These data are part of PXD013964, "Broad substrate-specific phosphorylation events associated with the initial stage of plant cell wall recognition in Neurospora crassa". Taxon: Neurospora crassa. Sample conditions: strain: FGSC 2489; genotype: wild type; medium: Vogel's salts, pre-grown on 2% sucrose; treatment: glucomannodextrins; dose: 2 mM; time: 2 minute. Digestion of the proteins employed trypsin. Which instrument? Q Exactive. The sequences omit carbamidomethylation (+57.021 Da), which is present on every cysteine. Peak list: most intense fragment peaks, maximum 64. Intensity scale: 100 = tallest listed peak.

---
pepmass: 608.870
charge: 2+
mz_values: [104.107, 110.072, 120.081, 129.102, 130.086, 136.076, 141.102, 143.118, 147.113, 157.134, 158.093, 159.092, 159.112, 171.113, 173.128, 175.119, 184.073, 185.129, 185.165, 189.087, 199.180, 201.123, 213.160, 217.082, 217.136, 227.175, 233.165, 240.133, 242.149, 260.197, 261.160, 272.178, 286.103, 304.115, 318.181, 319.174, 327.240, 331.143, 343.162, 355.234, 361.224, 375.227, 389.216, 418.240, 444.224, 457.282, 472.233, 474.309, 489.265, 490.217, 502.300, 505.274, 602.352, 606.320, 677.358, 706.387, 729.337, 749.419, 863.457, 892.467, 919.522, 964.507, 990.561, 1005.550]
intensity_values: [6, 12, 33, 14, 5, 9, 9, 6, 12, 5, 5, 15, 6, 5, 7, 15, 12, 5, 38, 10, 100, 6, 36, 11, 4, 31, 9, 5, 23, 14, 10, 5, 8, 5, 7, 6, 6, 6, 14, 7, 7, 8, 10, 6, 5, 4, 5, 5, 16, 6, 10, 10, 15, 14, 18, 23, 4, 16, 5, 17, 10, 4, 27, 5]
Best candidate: IIAGLFLNDLK 0.99
Molecular formula: C58H97N13O15
Monoisotopic mass: 1215.7227 Da
Intensity explained: 46%
Source protein: Kinase (NCU06315, V5IMA3)
Measured neutral mass: 1215.725 Da
Matched peaks: imm. F = 120.08; y1-H2O = 129.10; y1-NH3 = 130.09; y1 = 147.11; a2 = 199.18; b2 = 227.18; internal IAG = 242.15; y2 = 260.20; internal GLF = 318.18; a4 = 327.24; internal LND = 343.16; b4 = 355.23; y3 = 375.23; internal AGLF = 389.22; y4 = 489.27; y5 = 602.35; y6 = 749.42; y8 = 919.52; y9 = 990.56